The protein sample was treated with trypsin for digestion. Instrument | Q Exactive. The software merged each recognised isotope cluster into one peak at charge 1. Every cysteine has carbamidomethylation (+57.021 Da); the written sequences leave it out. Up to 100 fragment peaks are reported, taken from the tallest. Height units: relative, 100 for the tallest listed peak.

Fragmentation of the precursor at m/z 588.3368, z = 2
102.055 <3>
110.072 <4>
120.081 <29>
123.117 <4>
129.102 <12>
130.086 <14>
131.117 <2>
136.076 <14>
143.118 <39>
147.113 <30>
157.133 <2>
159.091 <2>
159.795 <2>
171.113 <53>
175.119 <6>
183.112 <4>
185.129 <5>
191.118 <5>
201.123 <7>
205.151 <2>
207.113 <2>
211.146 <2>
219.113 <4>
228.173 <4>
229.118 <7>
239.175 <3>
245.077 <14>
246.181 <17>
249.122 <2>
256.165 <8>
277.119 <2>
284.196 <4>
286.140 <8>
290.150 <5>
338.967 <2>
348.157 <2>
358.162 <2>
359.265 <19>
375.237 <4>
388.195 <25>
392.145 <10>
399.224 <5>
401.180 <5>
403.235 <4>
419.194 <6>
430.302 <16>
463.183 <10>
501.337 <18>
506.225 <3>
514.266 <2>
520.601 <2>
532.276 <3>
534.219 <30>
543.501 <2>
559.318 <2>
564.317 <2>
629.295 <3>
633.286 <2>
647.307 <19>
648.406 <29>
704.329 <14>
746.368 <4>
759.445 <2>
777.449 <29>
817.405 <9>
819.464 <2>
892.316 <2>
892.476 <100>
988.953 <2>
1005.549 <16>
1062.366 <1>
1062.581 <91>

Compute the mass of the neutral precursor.
Subtract 1.00728 from the m/z and multiply the result by 2: 1174.659 Da.

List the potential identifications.
IGIDEFAALVK (confident, 99%)

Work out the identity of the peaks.
Imm-E (102.06); Imm-F (120.08); y1-H2O (129.10); y1-NH3 (130.09); a2 (143.12); y1 (147.11); internal AL-CO (157.13); b2 (171.11); internal AL (185.13); internal FA-CO (191.12); internal ID-CO (201.12); internal FA (219.11); internal ID (229.12); internal DE (245.08); y2 (246.18); internal EF-CO (249.12); internal AAL (256.17); internal EF (277.12); b3 (284.20); internal GID (286.14); internal FAA (290.15); internal EFA (348.16); internal IDE (358.16); y3 (359.27); internal DEF (392.15); b4 (399.22); internal FAAL (403.24); internal EFAA (419.19); y4 (430.30); internal DEFA (463.18); y5 (501.34); y6 (648.41); b7 (746.37); y7-H2O (759.45); y7 (777.45); b8 (817.41); y8 (892.48); y9 (1005.55); y10 (1062.58)